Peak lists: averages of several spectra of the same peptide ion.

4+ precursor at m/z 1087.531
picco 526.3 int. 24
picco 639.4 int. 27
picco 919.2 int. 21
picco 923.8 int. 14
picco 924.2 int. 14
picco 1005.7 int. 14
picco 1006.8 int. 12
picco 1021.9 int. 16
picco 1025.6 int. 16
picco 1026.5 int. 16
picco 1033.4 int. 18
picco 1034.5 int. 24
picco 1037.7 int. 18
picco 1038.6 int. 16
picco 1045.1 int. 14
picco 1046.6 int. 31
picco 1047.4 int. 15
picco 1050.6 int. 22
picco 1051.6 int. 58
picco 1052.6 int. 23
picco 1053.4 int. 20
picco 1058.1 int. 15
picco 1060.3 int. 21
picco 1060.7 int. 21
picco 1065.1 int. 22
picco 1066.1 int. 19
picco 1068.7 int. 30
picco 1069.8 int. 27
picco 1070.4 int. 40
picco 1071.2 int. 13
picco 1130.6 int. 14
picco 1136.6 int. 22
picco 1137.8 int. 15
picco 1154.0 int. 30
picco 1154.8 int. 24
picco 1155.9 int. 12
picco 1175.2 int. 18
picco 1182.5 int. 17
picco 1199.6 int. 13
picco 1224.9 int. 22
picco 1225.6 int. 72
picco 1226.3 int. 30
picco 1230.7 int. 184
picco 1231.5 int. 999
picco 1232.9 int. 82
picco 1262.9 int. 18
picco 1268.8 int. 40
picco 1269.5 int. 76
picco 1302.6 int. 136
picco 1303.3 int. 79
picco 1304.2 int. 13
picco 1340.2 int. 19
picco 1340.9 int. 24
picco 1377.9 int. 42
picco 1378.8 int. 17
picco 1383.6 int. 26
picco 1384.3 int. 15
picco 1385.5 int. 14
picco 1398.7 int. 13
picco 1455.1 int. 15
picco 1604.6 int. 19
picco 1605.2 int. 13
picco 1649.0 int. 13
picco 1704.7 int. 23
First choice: AEEITIPADVTPEKVPTHIVDYSEAEQTEEELQEEIHK 90%
Modified residues: none
Formula: C189H296N46O71
Calculated monoisotopic mass: 4346.0966 Da
Explained intensity: 9%
Cleavages seen: 4 of 37
Taxon: Rattus norvegicus
Marked peaks: b6-H2O at 639.4; y17 2+ at 1046.6; y34 3+ at 1302.6; y23 2+ at 1377.9; y29 2+ at 1704.7

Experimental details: organism=Rattus norvegicus. Acquired with CID fragmentation. Fragment tolerance: 0.5 m/z.